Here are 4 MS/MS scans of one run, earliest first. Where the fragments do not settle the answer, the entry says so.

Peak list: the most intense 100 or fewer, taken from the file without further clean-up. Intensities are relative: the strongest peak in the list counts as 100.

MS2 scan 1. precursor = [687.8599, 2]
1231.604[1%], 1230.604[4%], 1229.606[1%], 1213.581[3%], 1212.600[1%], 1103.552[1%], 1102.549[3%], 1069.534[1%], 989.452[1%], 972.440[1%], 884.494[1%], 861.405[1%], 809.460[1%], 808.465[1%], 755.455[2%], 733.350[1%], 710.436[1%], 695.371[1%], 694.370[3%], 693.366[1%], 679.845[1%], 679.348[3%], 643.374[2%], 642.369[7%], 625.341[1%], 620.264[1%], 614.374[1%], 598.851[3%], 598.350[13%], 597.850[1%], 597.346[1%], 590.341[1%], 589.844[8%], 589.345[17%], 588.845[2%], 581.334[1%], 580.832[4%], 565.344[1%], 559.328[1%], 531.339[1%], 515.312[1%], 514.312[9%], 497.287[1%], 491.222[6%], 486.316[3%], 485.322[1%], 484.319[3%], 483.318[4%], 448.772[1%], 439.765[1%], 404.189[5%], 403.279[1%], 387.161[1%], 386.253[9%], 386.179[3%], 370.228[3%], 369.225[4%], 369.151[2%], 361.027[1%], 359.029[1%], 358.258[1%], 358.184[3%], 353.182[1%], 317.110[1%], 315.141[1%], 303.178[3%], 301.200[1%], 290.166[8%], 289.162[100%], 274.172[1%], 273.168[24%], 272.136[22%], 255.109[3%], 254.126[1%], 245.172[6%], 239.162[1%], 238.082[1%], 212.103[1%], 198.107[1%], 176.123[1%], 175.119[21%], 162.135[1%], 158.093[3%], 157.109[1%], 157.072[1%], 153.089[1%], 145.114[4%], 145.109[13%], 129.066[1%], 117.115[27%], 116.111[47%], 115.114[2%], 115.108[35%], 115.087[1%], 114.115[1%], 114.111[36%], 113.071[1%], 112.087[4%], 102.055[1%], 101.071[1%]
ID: (itraq4)-QIQQLESN(deam)NR
ID confidence: 0.98
Calculated mass: 1373.7021 Da | Error: +2.3 ppm | Share of listed intensity explained: 78% | Organism: Mus musculus | Neutral mass: 1373.705 Da
Peaks accounted for: y1 at 175.119; y2 at 289.162; y3 at 404.189; y4 at 491.222; y5 at 620.264; y6 at 733.350; y7 at 861.405; y9 at 1102.549; b1 at 273.168; b2 at 386.253; b3 at 514.312; b4 at 642.369; b5 at 755.455; b6 at 884.494; y1-18 at 157.109; y1-17 at 158.093; y2-17 at 272.136; y3-18 at 386.179; y3-17 at 387.161; y8-17 at 972.440; b2-17 at 369.225; b3-17 at 497.287; b4-17 at 625.341; b8-17 at 1069.534; a1 at 245.172; a2 at 358.258; a3 at 486.316; a4 at 614.374; prec-17^2 at 679.348; SN(deam)N internal at 317.110; Imm-Q at 101.071; Imm-E at 102.055; Imm-R-17 at 112.087; tag ion at 145.109; tag reporter at 114.111; tag reporter at 114.115; tag reporter at 115.108; tag reporter at 115.114; tag reporter at 116.111; tag reporter at 117.115; y1+i at 176.123; b1+i at 274.172; y2+i at 290.166; b3+i at 515.312; b4+i at 643.374; prec-17^2+i at 679.845; y9+i at 1103.552

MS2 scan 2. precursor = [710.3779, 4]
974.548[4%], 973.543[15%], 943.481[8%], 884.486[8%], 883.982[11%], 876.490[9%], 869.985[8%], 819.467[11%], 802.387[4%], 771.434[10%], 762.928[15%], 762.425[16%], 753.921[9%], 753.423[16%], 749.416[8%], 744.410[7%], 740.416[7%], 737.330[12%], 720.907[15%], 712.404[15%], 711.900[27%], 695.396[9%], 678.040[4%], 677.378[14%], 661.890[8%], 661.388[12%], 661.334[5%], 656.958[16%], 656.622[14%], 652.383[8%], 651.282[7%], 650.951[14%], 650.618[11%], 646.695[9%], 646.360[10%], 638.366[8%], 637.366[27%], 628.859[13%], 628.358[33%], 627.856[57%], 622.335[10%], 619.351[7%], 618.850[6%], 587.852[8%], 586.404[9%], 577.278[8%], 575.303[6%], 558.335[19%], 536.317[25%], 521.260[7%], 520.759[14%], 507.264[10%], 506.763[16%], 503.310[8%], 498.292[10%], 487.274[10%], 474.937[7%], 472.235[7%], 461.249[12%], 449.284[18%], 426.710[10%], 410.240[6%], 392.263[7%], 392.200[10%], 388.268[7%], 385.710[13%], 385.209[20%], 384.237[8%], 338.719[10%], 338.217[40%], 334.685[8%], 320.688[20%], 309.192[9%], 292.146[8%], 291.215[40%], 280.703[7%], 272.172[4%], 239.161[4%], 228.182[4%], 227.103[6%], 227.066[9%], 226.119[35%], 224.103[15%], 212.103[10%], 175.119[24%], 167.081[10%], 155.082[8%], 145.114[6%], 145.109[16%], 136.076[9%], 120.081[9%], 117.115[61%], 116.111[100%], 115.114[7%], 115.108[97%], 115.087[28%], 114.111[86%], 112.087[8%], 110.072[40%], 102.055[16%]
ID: (itraq4)-DK(itraq4)RPLSGPDVSTPQPGS(ph)LTSGTK(itraq4) via the M+1 peak
ID confidence: 0.90
Alternative assignments: (itraq4)-DK(itraq4)RPLSGPDVSTPQPGSLT(ph)SGTK(itraq4) via the M+1 peak, probability 0.05
Same sequence; the site is what is uncertain.
Calculated mass: 2836.4697 Da | Share of listed intensity explained: 49% | Organism: Mus musculus | Neutral mass: 2837.482 Da (M+1 peak)
Peaks accounted for for the leading candidate: y1 at 291.215; y2 at 392.263; y3 at 449.284; y4 at 536.317; y5 at 637.366; b9^2 at 627.856; b11^2 at 720.907; b12^2 at 771.434; b14^2 at 883.982; y5-18 at 619.351; y7-98 at 819.467; y7-98^2 at 410.240; y8-98 at 876.490; y9-98 at 973.543; y9-98^2 at 487.274; b4-18^2 at 384.237; b9-18^2 at 618.850; b12-18^2 at 762.425; VSTP internal at 385.209; Imm-R-17 at 112.087; tag ion at 145.109; tag reporter at 114.111; tag reporter at 115.108; tag reporter at 115.114; tag reporter at 116.111; tag reporter at 117.115; b9^2+i at 628.358; b9^2+2i at 628.859; y5+i at 638.366; b12-18^2+i at 762.928; b14^2+i at 884.486; y9-98+i at 974.548

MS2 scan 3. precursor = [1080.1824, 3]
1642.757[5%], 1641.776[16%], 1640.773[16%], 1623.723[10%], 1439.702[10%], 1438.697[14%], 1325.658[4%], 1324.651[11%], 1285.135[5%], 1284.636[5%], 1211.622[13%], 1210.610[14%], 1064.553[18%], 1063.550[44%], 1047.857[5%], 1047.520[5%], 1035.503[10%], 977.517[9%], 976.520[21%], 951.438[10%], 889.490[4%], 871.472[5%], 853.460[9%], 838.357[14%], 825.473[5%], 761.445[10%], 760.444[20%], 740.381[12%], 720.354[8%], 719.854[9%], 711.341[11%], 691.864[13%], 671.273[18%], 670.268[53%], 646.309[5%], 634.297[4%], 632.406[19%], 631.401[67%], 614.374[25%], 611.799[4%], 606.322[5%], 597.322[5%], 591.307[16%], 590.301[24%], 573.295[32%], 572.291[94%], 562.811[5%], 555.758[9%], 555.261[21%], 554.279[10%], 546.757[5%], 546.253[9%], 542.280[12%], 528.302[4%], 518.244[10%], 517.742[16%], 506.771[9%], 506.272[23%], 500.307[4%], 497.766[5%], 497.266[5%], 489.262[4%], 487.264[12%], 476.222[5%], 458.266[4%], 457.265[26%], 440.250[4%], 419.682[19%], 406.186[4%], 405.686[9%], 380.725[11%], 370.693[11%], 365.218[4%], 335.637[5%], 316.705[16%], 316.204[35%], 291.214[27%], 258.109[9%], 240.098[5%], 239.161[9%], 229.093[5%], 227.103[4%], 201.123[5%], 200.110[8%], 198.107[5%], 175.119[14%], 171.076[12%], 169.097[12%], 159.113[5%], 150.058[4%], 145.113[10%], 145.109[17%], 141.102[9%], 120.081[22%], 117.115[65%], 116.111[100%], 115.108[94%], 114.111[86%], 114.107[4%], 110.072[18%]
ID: (itraq4)-RSS(ph)DPALTGLSTSVSDNNFSSEEPSRK(itraq4) via the M+2 peak
ID confidence: 0.55
Alternative assignments: (itraq4)-RS(ph)SDPALTGLSTSVSDNNFSSEEPSRK(itraq4) via the M+2 peak, probability 0.45
Same sequence; the site is what is uncertain.
Organism: Mus musculus | Neutral mass: 3237.525 Da (M+2 peak)
Peaks accounted for for the leading candidate: y1 at 291.214; y4 at 631.401; y4^2 at 316.204; y5 at 760.444; y5^2 at 380.725; y6 at 889.490; y7 at 976.520; y8 at 1063.550; y9 at 1210.610; y10 at 1324.651; y11 at 1438.697; y11^2 at 719.854; y13 at 1640.773; b4 at 670.268; b4^2 at 335.637; b6 at 838.357; b6^2 at 419.682; b7 at 951.438; b7^2 at 476.222; b9^2 at 555.261; b10^2 at 611.799; y4-17 at 614.374; y6-18 at 871.472; y11-17^2 at 711.341; y13-17 at 1623.723; b3-98 at 457.265; b4-98 at 572.291; b6-98 at 740.381; b6-98^2 at 370.693; b7-98 at 853.460; b8-18^2 at 517.742; b9-98^2 at 506.272; b9-18^2 at 546.253; b10-98^2 at 562.811; b11-98^2 at 606.322; b11-18^2 at 646.309; PA-28 internal at 141.102; PA internal at 169.097; LS internal at 201.123; EP internal at 227.103; NN internal at 229.093; PALTG internal at 440.250; Imm-F at 120.081; tag ion at 145.109; tag reporter at 114.107; tag reporter at 114.111; tag reporter at 115.108; tag reporter at 116.111; tag reporter at 117.115; y4^2+i at 316.705; b3-98+i at 458.266; b9-98^2+i at 506.771; b8-18^2+i at 518.244; b9-18^2+i at 546.757; b9^2+i at 555.758; b4-98+i at 573.295; y4+i at 632.406; b4+i at 671.273; y11^2+i at 720.354; y5+i at 761.445; y7+i at 977.517; y8+i at 1064.553; y9+i at 1211.622; y10+i at 1325.658; y11+i at 1439.702; y13+i at 1641.776

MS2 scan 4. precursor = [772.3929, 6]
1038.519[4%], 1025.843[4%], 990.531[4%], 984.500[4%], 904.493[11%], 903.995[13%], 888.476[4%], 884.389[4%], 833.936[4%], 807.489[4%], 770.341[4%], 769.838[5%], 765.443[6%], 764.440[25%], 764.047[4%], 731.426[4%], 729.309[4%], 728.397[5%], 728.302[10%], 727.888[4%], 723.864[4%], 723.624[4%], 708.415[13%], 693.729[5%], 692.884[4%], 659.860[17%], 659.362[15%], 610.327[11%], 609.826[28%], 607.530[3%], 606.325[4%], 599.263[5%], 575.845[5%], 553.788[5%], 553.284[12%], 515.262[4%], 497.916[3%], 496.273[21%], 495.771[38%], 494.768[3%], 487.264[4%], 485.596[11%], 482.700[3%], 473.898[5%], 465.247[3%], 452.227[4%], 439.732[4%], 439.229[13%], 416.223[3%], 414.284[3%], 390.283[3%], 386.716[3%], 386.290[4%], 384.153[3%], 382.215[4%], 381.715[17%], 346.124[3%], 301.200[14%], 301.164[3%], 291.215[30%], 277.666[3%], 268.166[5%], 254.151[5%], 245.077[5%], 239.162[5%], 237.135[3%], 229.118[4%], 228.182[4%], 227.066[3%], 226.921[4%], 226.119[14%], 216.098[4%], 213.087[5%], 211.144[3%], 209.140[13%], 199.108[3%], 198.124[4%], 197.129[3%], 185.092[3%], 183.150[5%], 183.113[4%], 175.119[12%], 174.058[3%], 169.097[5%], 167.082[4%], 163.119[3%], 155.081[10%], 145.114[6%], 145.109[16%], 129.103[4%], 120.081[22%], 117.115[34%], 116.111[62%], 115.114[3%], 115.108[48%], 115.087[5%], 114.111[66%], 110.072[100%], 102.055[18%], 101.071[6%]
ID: (itraq4)-GSYM(ox)EVEDNRS(ph)QVETEDLILK(itraq4)PGVVHVIDIDRGEEK(itraq4) via the M+2 peak
ID confidence: 0.75
Alternative assignments: (itraq4)-GSYM(ox)EVEDNRSQVET(ph)EDLILK(itraq4)PGVVHVIDIDRGEEK(itraq4) via the M+2 peak, probability 0.10
Same sequence; the site is what is uncertain.
Organism: Mus musculus | Neutral mass: 4628.314 Da (M+2 peak)
Peaks accounted for for the leading candidate: y1 at 291.215; y4 at 606.325; y5^2 at 381.715; y6^2 at 439.229; y7 at 990.531; y7^2 at 495.771; y8^2 at 553.284; y9^2 at 609.826; y10^2 at 659.362; y11^2 at 727.888; y11^3 at 485.596; y15^2 at 903.995; y16^3 at 693.729; y17^3 at 731.426; b3 at 452.227; b4 at 599.263; b5 at 728.302; b12-98^2 at 769.838; PG internal at 155.081; VH-28 internal at 209.140; ED-18 internal at 227.066; EV internal at 229.118; VH internal at 237.135; ED internal at 245.077; PGV internal at 254.151; TED internal at 346.124; LK(itraq4) internal at 386.290; HVID internal at 465.247; Imm-Q at 101.071; Imm-E at 102.055; Imm-H at 110.072; tag ion at 145.109; tag reporter at 114.111; tag reporter at 115.108; tag reporter at 115.114; tag reporter at 116.111; tag reporter at 117.115; y5^2+i at 382.215; y6^2+i at 439.732; y7^2+i at 496.273; y8^2+i at 553.788; y9^2+i at 610.327; y10^2+i at 659.860; b5+i at 729.309; b12-98^2+i at 770.341; y15^2+i at 904.493

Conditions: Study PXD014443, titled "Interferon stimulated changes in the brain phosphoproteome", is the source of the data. The biological source of the sample is Mus musculus. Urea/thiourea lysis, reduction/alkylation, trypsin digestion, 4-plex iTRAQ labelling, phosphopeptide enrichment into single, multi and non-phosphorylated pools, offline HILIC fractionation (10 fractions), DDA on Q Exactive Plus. The sample: material: primary astrocytes; extract: singly phosphorylated peptides; fraction: 2. Digestion protease: trypsin.